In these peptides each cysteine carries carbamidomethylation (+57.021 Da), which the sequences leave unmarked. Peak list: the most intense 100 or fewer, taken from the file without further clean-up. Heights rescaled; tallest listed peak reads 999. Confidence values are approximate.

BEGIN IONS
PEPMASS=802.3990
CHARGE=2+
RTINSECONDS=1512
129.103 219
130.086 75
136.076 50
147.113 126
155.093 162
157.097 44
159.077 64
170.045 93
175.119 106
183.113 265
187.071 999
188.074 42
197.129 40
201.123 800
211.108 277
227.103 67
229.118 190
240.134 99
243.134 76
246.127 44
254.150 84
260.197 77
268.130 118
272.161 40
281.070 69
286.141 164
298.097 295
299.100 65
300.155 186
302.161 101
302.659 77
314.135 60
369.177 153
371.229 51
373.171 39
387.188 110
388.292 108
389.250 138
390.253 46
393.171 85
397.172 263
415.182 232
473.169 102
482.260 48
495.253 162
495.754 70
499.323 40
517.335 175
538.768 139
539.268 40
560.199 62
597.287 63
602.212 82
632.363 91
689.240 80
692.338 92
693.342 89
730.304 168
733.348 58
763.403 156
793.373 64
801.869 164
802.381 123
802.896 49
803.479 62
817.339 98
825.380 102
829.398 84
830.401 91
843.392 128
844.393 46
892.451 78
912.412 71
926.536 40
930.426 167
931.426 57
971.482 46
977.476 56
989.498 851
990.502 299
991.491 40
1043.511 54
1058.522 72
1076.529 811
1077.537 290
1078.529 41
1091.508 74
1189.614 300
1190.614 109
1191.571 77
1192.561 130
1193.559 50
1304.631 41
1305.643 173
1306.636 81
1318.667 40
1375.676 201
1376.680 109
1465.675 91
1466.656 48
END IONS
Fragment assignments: 129.103 y1-H2O; 130.086 y1-NH3; 147.113 y1; 157.097 internal VG; 159.077 internal GE-CO; 187.071 internal GE; 188.074 internal GE M+1; 201.123 a2; 211.108 b2-H2O; 227.103 internal PE; 229.118 b2; 243.134 internal EI; 260.197 y2; 268.130 b3-H2O; 286.141 b3; 300.155 internal GEI; 314.135 internal SPE; 371.229 internal EKL; 373.171 internal DEK; 387.188 a4; 388.292 y3; 397.172 b4-H2O; 415.182 b4; 473.169 internal PEMD; 495.253 y8²⁺; 495.754 y8²⁺ M+1; 499.323 y4-H2O; 517.335 y4; 538.768 y9²⁺; 539.268 y9²⁺ M+1; 597.287 b6-H2O; 602.212 internal PEMDE; 632.363 y5; 730.304 internal PEMDEK; 763.403 y6; 892.451 y7; 971.482 y8-H2O; 989.498 y8; 990.502 y8 M+1; 1058.522 y9-H2O; 1076.529 y9; 1077.537 y9 M+1; 1189.614 y10; 1190.614 y10 M+1; 1318.667 y11; 1375.676 y12; 1376.680 y12 M+1
Candidates: {"EVGEISPEMDEKLK": "99%"}
Modified residues: none
Formula: C68H114N16O26S
Calculated monoisotopic mass: 1602.7811 Da
Mass error: +1.5 ppm
Cleavages seen: 12 of 13
Taxon: Echinococcus multilocularis
Order not fixed by the main ion series: E1-V2

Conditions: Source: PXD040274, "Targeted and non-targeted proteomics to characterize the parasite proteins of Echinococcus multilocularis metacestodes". Source species: Echinococcus multilocularis. Sample details: material: metacestode vesicle tissue; method: nanoLC C18, Q Exactive, data-dependent label-free. Proteolytic enzyme: trypsin. Which fragmentation method? HCD.